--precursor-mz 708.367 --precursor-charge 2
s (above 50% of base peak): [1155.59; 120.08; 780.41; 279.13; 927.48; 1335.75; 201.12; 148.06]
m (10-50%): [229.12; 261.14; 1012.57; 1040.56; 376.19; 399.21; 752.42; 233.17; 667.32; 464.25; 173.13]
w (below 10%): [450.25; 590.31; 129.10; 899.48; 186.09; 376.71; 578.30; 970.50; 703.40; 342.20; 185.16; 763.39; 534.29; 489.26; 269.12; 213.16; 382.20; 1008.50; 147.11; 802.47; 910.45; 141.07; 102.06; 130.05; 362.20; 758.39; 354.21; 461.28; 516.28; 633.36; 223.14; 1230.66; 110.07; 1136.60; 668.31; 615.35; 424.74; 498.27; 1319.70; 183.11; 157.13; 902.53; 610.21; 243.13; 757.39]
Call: ANGRPGNIFIDLE 99%
Modified residues: none
Molecular formula: C62H98N18O20
Matched intensity: 71%
Bond coverage: 8 of 12
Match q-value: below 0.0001
Protein match: Uncharacterized protein (NVIE_017770, A0A060HR98)
Protein positions: 79-91
Order not shown by the fragments: A1-N2, G3-R4, P5-N7
Peaks accounted for:
- b11, 1155.59
- imm. F, 120.08
- b8, 780.41
- b9, 927.48
- internal ID-CO, 201.12
- y1, 148.06
- internal ID, 229.12
- y2, 261.14
- a10, 1012.57
- b10, 1040.56
- internal FID, 376.19
- b4, 399.21
- a8, 752.42
- b7, 667.32
- b9 2+, 464.25
- b2, 186.09
- b11 2+, 578.30
- internal IDL, 342.20
- b8-NH3, 763.39
- internal PGN, 269.12
- b9-NH3, 910.45
- imm. E, 102.06
- y1-H2O, 130.05
- y11, 1230.66
- y2-H2O, 243.13

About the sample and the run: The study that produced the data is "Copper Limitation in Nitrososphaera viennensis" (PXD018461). Sample source (organism): Nitrososphaera viennensis EN76. Recorded for this sample: strain: EN76; material: cells; treatment: copper limitation (TETA chelator); time: 13 days; extract: TRIzol protein extract. Protease: trypsin. These spectra were measured on Q Exactive Plus. Multiply charged fragments may be listed at their singly charged m/z, since the data were charge-deconvoluted.